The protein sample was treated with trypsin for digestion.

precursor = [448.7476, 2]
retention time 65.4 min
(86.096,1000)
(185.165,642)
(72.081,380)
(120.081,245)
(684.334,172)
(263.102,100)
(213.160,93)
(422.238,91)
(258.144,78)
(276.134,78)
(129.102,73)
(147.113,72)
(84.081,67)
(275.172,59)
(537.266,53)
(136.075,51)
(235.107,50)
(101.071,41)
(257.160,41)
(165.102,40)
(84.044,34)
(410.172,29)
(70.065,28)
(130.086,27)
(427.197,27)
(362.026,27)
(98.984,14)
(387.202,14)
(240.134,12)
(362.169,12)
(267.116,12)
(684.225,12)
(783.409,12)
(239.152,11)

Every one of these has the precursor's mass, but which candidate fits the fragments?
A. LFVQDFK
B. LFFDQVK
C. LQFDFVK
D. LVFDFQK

The answer is LVFDFQK, option D. In terms of matched b and y ions, the counts are 3 for A, 2 for B, 2 for C and 7 for D.

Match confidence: near certain
Identified fragments:
  72.081 imm(V)
  84.044 imm(Q-17)
  84.081 imm(K-17)
  86.096 imm(L/I)
  101.071 imm(Q)
  120.081 imm(F)
  129.102 y1-18
  130.086 y1-17
  147.113 y1
  185.165 a2
  213.160 b2
  235.107 int(FD-28)
  257.160 y2-18
  258.144 y2-17
  263.102 int(FD)
  275.172 y2
  276.134 int(FQ)
  362.169 int(VFD)
  410.172 int(FDF)
  422.238 y3
  537.266 y4
  684.334 y5
  783.409 y6